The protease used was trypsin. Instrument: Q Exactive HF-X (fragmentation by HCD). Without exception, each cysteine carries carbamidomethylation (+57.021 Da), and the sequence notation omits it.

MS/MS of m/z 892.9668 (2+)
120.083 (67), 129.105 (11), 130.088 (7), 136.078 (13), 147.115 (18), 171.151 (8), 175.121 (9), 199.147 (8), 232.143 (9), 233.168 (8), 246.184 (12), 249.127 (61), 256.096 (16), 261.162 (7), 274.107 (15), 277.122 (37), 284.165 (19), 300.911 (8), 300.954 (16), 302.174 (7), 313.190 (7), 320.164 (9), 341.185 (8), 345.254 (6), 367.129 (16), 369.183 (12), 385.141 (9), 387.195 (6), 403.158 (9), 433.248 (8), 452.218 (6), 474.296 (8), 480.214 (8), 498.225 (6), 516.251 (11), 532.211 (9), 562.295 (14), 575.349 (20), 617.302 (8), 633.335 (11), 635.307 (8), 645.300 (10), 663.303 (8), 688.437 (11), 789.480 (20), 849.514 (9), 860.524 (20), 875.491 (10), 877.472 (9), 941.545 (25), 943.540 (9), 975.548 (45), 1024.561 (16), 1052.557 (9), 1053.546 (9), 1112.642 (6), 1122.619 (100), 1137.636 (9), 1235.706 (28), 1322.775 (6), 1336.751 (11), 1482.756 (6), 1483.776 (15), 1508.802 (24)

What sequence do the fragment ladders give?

The precursor has m/z 892.9668 and charge 2+, which gives a neutral mass of 1783.919 Da.

Reading the y ions from the C-terminus, with water plus a proton (19.018) as the start:
y1 147.115: +128.097 = K
y2 246.184: +99.069 = V
y3 345.254: +99.070 = V
y4 474.296: +129.042 = E
y5 575.349: +101.053 = T
y6 688.437: +113.088 = L/I
y7 789.480: +101.043 = T
y8 860.524: +71.044 = A
y9 975.548: +115.024 = D
y10 1122.619: +147.071 = F
y11 1235.706: +113.087 = L/I
y12 1336.751: +101.045 = T
y14 1508.802: +172.051 = a gap that fits D + G (order open)
Delta mass, final y ion to intact peptide (MH+): 276.12 = a gap that fits E + F (order open)

b ions, from the N-terminus, starting at a proton (1.007):
b2 277.122: +276.115 = a gap that fits E + F (order open)
b ion 663.303: +386.181 = a gap that this step does not resolve

Partial sequence: [gap 276.115][gap 172.051]TLFDATLTEVVK. I and L are not distinguished.

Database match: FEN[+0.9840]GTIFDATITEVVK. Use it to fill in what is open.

FE weighs 276.111, for the gap of 276.115.
N[+0.9840]G weighs 172.048, for the gap of 172.051.
Whole peptide: calculated 1783.888 Da, measured 1783.919.

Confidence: high
Peak labels: 120.083 -> imm. F, 129.105 -> y1-18, 130.088 -> y1-17, 147.115 -> y1, 171.151 -> int. VV-28, 199.147 -> int. VV, 233.168 -> int. IF-28, 246.184 -> y2, 249.127 -> a2, 256.096 -> int. N[+0.9840]GT-18, 261.162 -> int. IF, 274.107 -> int. N[+0.9840]GT, 277.122 -> b2, 345.254 -> y3, 387.195 -> int. N[+0.9840]GTI, 474.296 -> y4, 532.211 -> b5-18, 575.349 -> y5, 635.307 -> a6, 645.300 -> b6-18, 663.303 -> b6, 688.437 -> y6, 789.480 -> y7, 860.524 -> y8, 975.548 -> y9, 1122.619 -> y10, 1235.706 -> y11, 1336.751 -> y12, 1508.802 -> y14